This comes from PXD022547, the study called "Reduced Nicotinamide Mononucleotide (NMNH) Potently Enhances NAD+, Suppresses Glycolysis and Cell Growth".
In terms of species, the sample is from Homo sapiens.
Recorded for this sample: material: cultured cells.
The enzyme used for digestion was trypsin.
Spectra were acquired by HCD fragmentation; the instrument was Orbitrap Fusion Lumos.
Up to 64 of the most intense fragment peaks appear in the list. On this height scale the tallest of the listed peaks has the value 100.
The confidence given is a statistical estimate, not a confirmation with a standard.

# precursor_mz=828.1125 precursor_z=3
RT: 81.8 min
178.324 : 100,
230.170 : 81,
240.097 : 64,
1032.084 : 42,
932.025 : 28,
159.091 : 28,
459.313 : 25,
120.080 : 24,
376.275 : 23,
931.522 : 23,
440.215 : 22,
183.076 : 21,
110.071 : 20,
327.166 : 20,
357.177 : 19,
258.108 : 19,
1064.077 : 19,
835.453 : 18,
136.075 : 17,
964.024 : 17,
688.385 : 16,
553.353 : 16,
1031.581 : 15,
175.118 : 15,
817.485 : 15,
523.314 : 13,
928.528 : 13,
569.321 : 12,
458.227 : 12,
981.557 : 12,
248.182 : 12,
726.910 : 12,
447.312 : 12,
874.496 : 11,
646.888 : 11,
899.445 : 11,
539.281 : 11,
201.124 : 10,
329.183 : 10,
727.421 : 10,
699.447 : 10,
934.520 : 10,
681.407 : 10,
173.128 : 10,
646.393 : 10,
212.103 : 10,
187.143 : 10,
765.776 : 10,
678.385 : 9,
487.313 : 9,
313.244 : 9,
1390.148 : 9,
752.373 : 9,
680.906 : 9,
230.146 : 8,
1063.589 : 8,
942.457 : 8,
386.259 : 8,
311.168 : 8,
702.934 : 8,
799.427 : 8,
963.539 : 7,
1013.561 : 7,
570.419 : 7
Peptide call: [+42.0106]-ASGVTVNDEVIK[+229.1629]VFNDM[+15.9949]K[+229.1629] (firm)
Calculated mass: 2481.3191 Da
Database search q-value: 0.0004
Protein match: Cofilin-2 (CFL2, Q9Y281)
Location: 2-19
Species: Homo sapiens
Observed mass: 2481.316 Da
Residues the ladder does not order: A1-G3, N7-I11, K12-V13, N15-D16
Fragment assignments: y1 = 376.28 | y2 = 523.31 | y4 = 752.37 | y5 = 899.45 | y7++ = 678.39 | y12++ = 963.54 | y14++ = 1063.59 | b3 = 258.11 | b4 = 357.18 | b5 = 458.23 | y2-CH4SO = 459.31 | y4-CH4SO = 688.39 | y5-CH4SO = 835.45 | y6-CH4SO = 934.52 | y7-CH4SO++ = 646.39 | y12-CH4SO++ = 931.52 | y14-CH4SO++ = 1031.58 | b2-H2O = 183.08 | b3-H2O = 240.10 | b5-H2O = 440.22 | b6-H2O = 539.28 | a4 = 329.18 | VIK[+229.1629] internal = 570.42 | Imm-F = 120.08 | intact tag = 230.17 | y12-CH4SO++ 13C = 932.03